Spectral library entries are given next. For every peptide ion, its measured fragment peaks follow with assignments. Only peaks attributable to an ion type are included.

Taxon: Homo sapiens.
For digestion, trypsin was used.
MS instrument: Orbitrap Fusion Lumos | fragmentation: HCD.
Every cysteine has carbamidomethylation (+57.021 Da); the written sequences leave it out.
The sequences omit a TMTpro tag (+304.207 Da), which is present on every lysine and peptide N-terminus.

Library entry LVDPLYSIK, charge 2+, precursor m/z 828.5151
305.214	17	cleaved tag
326.171	2	internal DPL
390.303	18	a(1)
418.299	44	b(1)
451.320	46	y(1)
461.239	3	internal PLYS
489.372	3	a(2)
517.367	25	b(2)
564.404	16	y(2)
632.394	100	b(3)
651.436	28	y(3)
729.446	4	b(4)
814.499	14	y(4)
842.531	15	b(5)
977.599	3	a(6)
987.581	3	b(6)-H2O
1005.593	7	b(6)
1024.635	54	y(6)
1074.615	3	b(7)-H2O
1092.627	5	b(7)
1139.663	8	y(7)
1187.696	3	b(8)-H2O
1238.730	3	y(8)
Certainty: secure

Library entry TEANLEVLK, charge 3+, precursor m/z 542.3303
305.214	14	cleaved tag
406.262	5	b(1)
451.320	100	y(1)
535.305	17	b(2)
564.404	40	y(2)
588.331	6	b(3)-H2O
606.342	14	b(3)
663.473	14	y(3)
692.390	3	a(4)
720.385	60	b(4)
792.515	4	y(4)
833.469	8	b(5)
834.472	9	b(5) M+1
945.488	2	b(6)-NH3
946.486	2	b(6)-NH3 M+1
962.511	12	b(6)
Certainty: secure